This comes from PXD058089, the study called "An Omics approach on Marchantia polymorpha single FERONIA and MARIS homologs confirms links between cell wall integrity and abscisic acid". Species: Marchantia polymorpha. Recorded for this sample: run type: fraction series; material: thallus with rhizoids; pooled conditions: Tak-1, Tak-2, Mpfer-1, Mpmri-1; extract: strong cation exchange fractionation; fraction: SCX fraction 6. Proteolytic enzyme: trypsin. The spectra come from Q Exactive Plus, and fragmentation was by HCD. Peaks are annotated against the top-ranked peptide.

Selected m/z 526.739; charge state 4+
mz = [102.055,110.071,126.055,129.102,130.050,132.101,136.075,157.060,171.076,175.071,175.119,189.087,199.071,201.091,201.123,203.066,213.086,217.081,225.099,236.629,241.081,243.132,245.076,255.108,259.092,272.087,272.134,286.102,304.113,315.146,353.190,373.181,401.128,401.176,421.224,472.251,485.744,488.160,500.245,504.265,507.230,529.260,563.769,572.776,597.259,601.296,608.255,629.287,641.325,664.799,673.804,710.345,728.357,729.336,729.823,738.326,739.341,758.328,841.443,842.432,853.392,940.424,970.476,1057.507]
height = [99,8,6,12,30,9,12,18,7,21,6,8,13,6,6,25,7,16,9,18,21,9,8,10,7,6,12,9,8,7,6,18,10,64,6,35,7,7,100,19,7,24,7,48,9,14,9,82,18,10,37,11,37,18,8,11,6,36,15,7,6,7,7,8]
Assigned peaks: y1 at 132.10 | y4 at 504.27 | y5 at 641.33 | y6 at 728.36 | y7 at 841.44 | y7^2 at 421.22 | y8 at 970.48 | y8^2 at 485.74 | y9 at 1057.51 | y9^2 at 529.26 | y10^2 at 572.78 | y12^2 at 673.80 | y13^2 at 738.33 | b2 at 272.13 | b3 at 401.18 | b3^2 at 201.09 | b4 at 500.25 | b5 at 629.29 | b5^2 at 315.15 | b6 at 758.33 | y2-H2O at 243.13 | y6-H2O at 710.35 | y10-H2O^2 at 563.77 | y12-H2O^2 at 664.80 | b2-NH3 at 255.11 | a3 at 373.18 | a4 at 472.25 | a5 at 601.30 | internal SS-H2O at 157.06 | internal SS at 175.07 | internal ES-CO at 189.09 | internal ES-H2O at 199.07 | internal IS at 201.12 | internal SD at 203.07 | internal ES at 217.08 | internal SH at 225.10 | internal EE-H2O at 241.08 | internal DE at 245.08 | internal EE at 259.09 | internal SSE-H2O at 286.10 | internal SSE at 304.11 | internal SHK at 353.19 | E immonium at 102.06 | H immonium at 110.07
Peptide: DREVEESDSSEISHKDEL
Confidence in the match: firm, 99%
Chemical formula: C84H134N24O39 | Cleavages seen: 13 of 17 | Stretches of unproven order: D1-R2, S7-D8, K15-E17